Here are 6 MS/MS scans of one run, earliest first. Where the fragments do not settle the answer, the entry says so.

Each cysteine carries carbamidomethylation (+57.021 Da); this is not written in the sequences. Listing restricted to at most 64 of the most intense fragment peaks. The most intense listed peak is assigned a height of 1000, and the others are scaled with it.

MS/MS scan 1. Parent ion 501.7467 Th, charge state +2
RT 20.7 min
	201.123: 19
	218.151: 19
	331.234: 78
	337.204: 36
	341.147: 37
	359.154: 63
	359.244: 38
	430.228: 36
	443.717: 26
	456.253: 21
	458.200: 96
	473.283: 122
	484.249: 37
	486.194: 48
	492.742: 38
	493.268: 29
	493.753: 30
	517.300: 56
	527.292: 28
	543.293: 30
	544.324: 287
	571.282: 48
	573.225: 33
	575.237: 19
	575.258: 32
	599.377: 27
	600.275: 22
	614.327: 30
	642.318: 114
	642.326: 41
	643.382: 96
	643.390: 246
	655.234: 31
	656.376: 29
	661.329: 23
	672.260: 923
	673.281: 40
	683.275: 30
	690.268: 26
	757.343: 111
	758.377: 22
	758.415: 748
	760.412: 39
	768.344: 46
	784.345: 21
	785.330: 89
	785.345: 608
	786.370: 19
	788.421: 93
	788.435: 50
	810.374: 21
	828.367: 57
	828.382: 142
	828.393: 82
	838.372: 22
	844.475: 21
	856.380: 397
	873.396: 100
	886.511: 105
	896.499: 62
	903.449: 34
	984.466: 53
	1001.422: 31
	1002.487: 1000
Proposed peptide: unassigned
A peptide near this m/z would explain some peaks: DKDVANAIR [z=2] - b3 359.154, y4 473.283, y5 544.324, y6 643.390, y7 758.415, y8 886.511

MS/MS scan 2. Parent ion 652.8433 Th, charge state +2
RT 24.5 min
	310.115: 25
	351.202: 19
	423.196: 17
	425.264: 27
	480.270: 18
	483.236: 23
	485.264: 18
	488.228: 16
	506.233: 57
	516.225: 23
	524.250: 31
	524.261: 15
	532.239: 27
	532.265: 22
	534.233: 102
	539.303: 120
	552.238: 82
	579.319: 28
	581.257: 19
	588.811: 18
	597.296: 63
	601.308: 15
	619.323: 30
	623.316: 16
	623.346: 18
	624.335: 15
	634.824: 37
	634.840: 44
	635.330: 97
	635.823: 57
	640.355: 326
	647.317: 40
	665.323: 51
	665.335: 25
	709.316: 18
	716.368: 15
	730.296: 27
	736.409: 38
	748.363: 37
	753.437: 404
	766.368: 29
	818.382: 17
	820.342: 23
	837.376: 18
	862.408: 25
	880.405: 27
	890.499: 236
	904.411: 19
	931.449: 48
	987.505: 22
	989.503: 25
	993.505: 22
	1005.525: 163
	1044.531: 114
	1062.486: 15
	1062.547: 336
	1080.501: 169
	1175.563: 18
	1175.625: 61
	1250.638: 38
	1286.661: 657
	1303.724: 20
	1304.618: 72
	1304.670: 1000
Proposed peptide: no confident match

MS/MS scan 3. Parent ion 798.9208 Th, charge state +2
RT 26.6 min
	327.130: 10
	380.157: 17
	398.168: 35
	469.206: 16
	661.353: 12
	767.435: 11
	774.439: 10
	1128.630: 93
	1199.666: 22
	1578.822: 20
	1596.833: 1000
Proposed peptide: no confident match

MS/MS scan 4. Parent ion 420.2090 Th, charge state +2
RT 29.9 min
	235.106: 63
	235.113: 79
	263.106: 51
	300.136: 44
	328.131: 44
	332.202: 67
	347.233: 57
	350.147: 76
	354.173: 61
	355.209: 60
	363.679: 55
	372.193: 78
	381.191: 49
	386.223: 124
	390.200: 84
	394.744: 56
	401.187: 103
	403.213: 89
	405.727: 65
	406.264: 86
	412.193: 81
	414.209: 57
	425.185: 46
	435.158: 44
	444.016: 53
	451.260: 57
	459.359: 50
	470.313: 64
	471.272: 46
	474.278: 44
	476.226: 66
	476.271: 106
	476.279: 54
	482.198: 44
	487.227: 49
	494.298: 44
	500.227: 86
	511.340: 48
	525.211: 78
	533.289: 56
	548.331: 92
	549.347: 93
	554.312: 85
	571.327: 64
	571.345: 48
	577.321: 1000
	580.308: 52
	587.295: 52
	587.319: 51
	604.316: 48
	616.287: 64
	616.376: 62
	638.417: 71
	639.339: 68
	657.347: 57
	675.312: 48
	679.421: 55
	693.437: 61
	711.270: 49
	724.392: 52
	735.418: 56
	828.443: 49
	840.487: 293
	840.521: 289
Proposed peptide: unassigned

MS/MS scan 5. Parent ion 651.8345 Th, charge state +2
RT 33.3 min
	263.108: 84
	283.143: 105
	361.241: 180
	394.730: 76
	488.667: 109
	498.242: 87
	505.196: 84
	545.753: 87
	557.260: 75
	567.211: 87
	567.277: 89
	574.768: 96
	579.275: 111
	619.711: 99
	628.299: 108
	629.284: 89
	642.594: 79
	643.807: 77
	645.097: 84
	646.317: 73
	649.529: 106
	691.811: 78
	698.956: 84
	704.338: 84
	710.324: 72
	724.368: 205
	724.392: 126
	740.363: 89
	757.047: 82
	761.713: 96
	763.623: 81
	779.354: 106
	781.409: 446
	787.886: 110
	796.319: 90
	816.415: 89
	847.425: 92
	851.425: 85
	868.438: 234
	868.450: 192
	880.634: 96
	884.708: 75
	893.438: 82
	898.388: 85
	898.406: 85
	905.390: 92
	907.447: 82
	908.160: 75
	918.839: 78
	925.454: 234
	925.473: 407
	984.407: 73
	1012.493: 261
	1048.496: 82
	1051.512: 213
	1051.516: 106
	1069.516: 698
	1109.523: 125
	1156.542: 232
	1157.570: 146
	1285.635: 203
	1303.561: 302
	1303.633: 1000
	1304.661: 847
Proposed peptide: none found

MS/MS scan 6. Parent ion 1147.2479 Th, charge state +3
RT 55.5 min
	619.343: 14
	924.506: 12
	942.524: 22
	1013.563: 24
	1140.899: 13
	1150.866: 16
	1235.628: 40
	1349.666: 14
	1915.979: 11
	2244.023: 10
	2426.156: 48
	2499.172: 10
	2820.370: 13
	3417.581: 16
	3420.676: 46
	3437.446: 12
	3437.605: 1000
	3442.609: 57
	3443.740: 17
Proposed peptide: unidentified
A peptide near this m/z would explain some peaks: ISNSILNTVAPNSSAFIDASSNPEYNLSTNIGK [z=3] - y6 619.343, b9 942.524, b10 1013.563, y11 1235.628, y12 1349.666, b19 1915.979, y23 2426.156, b27 2820.370

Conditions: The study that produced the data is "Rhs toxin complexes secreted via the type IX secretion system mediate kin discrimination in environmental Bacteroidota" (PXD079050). The sample was prepared from Chryseobacterium nematophagum. The digesting enzyme was trypsin. The instrument was timsTOF HT.